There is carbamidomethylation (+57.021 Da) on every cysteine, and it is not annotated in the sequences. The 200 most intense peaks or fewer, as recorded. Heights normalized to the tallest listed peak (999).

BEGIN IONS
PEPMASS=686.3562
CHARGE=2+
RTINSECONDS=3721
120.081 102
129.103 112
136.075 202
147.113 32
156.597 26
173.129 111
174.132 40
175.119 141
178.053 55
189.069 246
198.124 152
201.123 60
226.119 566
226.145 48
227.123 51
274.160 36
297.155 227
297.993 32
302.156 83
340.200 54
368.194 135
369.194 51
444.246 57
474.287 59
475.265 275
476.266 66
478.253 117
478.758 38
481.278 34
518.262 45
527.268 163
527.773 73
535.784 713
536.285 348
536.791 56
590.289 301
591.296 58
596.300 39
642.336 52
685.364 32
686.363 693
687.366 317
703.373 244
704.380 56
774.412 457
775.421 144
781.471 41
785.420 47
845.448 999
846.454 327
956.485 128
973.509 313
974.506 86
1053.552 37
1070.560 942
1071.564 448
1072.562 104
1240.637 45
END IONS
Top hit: MGIPQAAIDSVNR
ID confidence: confident
PTMs: none
Elemental formula: C57H98N18O19S
Intensity explained: 77%
Matched peaks: 175.119 -> y1 | 475.265 -> y4 | 590.289 -> y5 | 703.373 -> y6 | 774.412 -> y7 | 845.448 -> y8 | 973.509 -> y9 | 1070.560 -> y10 | 535.784 -> y10++ | 189.069 -> b2 | 302.156 -> b3 | 527.268 -> b5 | 956.485 -> y9-NH3 | 478.253 -> y9-H2O++ | 274.160 -> a3 | 198.124 -> int(PQ-CO) | 226.119 -> int(PQ) | 297.155 -> int(PQA) | 368.194 -> int(PQAA) | 481.278 -> int(PQAAI) | 227.123 -> int(PQ) 13C | 369.194 -> int(PQAA) 13C | 476.266 -> y4 13C | 478.758 -> y9-H2O++ 13C | 536.285 -> y10++ 13C | 536.791 -> y10++ 13C2 | 591.296 -> y5 13C | 704.380 -> y6 13C | 775.421 -> y7 13C | 846.454 -> y8 13C | 974.506 -> y9 13C | 1071.564 -> y10 13C | 1072.562 -> y10 13C2

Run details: Protease for the digest: trypsin. MS instrument: Q Exactive HF.